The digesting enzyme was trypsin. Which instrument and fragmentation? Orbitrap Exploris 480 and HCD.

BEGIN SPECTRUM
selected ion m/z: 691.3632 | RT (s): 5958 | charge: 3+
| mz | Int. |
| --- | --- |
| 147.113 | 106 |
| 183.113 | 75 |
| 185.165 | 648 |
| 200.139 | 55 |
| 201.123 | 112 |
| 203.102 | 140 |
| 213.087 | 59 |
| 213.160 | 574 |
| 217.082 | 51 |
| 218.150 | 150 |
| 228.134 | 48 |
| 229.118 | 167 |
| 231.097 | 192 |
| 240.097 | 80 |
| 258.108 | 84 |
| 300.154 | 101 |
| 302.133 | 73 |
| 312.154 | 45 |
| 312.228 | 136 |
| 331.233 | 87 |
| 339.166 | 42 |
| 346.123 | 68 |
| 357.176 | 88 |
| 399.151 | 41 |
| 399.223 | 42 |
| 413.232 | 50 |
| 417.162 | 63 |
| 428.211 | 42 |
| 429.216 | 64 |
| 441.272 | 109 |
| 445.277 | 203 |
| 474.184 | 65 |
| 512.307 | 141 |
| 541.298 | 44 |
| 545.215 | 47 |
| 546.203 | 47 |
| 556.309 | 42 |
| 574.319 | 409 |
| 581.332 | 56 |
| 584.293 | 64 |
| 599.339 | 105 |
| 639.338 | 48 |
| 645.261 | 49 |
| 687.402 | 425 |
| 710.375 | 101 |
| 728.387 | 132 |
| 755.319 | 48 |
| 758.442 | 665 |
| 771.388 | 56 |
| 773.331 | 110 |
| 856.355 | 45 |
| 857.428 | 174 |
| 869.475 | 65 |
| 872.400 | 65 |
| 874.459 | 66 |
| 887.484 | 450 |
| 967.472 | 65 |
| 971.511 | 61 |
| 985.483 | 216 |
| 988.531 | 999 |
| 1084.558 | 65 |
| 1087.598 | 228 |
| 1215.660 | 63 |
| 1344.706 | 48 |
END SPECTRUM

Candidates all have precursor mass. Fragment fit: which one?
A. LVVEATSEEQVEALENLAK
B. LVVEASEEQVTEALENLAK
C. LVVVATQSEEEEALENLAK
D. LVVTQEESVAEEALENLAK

B, which is LVVEASEEQVTEALENLAK. Count the b and y ions that match: 12 for A, 21 for B, 10 for C and 10 for D.

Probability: 99%
Peak identities:
y1	147.113
a2	185.165
y2-H2O	200.139
y2-NH3	201.123
internal TE-CO	203.102
internal TE-H2O	213.087
b2	213.160
internal SE	217.082
y2	218.150
internal QV	228.134
internal VE	229.118
internal TE	231.097
internal EQ-H2O	240.097
internal EQ	258.108
internal VEA	300.154
internal TEA	302.133
b3	312.228
y3	331.233
internal EQV-H2O	339.166
internal SEE	346.123
internal EQV	357.176
internal VVEA	399.223
internal EASE	417.162
internal ALEN	428.211
b4	441.272
y4	445.277
internal SEEQ	474.184
b5	512.307
y5-H2O	556.309
y5	574.319
b6-H2O	581.332
b6	599.339
y6	687.402
b7-H2O	710.375
b7	728.387
y7	758.442
b8	857.428
y8-H2O	869.475
y8	887.484
b9-H2O	967.472
y9-NH3	971.511
b9	985.483
y9	988.531
b10	1084.558
y10	1087.598
y11	1215.660
y12	1344.706